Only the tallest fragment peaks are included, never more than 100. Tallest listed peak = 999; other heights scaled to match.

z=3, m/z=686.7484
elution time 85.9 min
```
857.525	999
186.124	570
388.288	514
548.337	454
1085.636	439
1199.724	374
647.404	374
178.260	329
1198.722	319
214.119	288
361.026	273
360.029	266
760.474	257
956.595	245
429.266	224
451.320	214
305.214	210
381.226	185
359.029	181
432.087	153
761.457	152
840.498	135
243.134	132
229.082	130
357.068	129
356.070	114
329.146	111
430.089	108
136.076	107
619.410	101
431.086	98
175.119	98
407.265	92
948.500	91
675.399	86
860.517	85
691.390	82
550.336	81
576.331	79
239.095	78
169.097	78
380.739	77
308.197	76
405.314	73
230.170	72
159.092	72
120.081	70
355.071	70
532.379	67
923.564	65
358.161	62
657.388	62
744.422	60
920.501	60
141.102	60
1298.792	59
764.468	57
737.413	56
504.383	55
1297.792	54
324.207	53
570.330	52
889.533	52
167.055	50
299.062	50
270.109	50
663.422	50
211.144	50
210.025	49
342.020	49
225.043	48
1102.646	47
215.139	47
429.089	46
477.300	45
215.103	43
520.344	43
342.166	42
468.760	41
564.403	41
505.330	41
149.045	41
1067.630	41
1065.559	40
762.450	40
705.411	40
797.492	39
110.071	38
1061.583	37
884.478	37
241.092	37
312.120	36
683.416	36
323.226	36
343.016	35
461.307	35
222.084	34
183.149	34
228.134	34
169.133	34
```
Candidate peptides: {"NVDK(tmtpro)VLEVPPIVYLR": "99%"}
Formula: C90[13C]7H161N21[15N]2O25; Theoretical neutral mass: 2057.2210 Da; Matched intensity: 48%; Bonds covered: 11 of 14; Protein: Cytosolic acyl coenzyme A thioester hydrolase (Acot7, Q91V12); Taxon: Mus musculus; Observed mass: 2057.223 Da
Matched peaks:
immonium Y: 136.08
y1: 175.12
a2: 186.12
b2: 214.12
whole tag: 305.21
int PPI: 308.20
b3-NH3: 312.12
b3: 329.15
y6 2+: 380.74
b4 2+: 381.23
int VPPI: 407.27
y7 2+: 429.27
y4: 550.34
int PPIVY: 570.33
int VDK(tmtpro): 647.40
y5: 663.42
int PPIVYL: 683.42
b4-NH3: 744.42
y6: 760.47
y7-NH3: 840.50
y7: 857.53
b5: 860.52
y8: 956.60
y9-H2O: 1067.63
y9: 1085.64
b7: 1102.65
y10: 1198.72
y10 isotope: 1199.72
y11: 1297.79
y11 isotope: 1298.79

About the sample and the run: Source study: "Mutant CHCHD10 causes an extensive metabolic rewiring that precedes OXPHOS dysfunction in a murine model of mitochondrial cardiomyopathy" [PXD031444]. Biological source: Mus musculus. Sample conditions: material: heart. Proteins were digested with trypsin. Tandem mass spectra were obtained on Orbitrap Fusion Lumos by means of HCD fragmentation.